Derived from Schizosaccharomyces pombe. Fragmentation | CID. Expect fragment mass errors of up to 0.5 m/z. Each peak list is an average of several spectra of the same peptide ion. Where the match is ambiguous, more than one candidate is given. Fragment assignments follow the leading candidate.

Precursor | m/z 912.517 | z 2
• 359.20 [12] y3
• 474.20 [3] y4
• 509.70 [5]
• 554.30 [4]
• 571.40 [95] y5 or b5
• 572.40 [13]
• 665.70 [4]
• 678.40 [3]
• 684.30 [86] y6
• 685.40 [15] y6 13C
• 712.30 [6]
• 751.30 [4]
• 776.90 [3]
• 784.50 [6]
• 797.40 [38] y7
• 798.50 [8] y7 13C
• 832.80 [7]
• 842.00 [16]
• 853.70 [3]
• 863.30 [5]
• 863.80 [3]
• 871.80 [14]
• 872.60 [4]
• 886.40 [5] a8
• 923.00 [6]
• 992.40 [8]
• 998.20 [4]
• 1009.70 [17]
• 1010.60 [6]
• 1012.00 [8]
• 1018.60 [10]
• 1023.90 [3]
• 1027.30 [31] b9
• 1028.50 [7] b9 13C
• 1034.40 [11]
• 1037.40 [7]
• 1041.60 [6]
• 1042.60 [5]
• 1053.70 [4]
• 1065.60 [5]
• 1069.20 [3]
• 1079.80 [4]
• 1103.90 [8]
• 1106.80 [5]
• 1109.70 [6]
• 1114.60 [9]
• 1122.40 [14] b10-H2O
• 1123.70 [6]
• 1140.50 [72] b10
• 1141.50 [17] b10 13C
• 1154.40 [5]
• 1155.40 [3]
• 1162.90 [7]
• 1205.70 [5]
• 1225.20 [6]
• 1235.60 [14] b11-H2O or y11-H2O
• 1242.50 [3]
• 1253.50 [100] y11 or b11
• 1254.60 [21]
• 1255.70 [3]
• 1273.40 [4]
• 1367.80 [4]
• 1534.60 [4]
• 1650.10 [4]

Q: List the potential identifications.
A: GVVWEETLILLPDAIR, almost certain

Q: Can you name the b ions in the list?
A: b9 and b10.

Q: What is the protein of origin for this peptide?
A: Uncharacterized helicase C17H9.02 (SPAC17H9.02, O13799), residues 249 to 264.